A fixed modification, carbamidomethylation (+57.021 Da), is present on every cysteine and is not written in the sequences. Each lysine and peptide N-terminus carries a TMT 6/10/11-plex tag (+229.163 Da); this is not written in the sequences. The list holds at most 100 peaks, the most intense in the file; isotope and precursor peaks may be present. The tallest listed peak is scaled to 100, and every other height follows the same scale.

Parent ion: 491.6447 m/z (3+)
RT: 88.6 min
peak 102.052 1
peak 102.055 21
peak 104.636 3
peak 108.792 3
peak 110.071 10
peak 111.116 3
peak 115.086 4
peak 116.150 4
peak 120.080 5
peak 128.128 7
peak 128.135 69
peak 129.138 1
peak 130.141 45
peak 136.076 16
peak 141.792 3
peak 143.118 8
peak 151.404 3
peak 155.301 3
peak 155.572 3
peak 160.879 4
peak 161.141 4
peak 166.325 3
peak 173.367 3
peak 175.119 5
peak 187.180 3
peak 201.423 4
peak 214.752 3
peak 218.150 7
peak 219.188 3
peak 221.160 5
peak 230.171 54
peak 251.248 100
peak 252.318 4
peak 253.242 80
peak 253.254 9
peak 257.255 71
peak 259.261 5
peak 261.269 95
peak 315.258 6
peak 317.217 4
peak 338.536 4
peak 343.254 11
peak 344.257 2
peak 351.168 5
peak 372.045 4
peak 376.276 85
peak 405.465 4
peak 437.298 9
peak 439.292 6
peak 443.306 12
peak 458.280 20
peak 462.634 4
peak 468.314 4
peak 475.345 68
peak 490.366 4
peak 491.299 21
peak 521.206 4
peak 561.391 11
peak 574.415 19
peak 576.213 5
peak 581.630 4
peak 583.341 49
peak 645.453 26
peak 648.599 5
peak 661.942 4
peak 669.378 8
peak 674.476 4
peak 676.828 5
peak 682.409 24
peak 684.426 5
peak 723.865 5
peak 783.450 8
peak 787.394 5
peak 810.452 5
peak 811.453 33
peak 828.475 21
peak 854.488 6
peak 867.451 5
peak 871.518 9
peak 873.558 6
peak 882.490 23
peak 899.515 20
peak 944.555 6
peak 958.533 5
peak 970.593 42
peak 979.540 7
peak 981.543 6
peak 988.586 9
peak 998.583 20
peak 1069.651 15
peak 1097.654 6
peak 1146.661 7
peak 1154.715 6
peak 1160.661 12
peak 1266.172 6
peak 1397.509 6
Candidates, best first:
1) VRDVEAVVK: 0.99
Modifications: only the fixed ones
Chemical formula: C60[13C]8H119N15[15N]2O18
Error: -0.4 ppm
Explained intensity: 48%
Bond coverage: 6 of 8
Order not fixed by the main ion series: V1-R2, V4-E5
Fragment matches: y1 at 376.28 | y2 at 475.35 | y3 at 574.42 | y4 at 645.45 | y6 at 873.56 | y7 at 988.59 | b5 at 828.48 | b6 at 899.52 | b7 at 998.58 | b8 at 1097.65 | b2-NH3 at 468.31 | b3-NH3 at 583.34 | b4-NH3 at 682.41 | b5-NH3 at 811.45 | b6-NH3 at 882.49 | a6 at 871.52 | a7 at 970.59 | a8 at 1069.65 | immonium E at 102.06 | intact tag at 230.17 | reporter ion at 128.13 | reporter ion at 128.14 | reporter ion at 129.14 | reporter ion at 130.14

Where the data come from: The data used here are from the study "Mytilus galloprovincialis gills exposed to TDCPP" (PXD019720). The sample under study is from Mytilus galloprovincialis. Sample conditions: run type: fraction series; material: gills; mixed conditions: control, solvent control (acetone) and TDCPP 10 µg/L at 7 and 28 days; extract: high pH reversed-phase peptide fraction; fraction: fraction 4. Cleavage enzyme: trypsin. Mass spectrometer: LTQ Orbitrap Elite.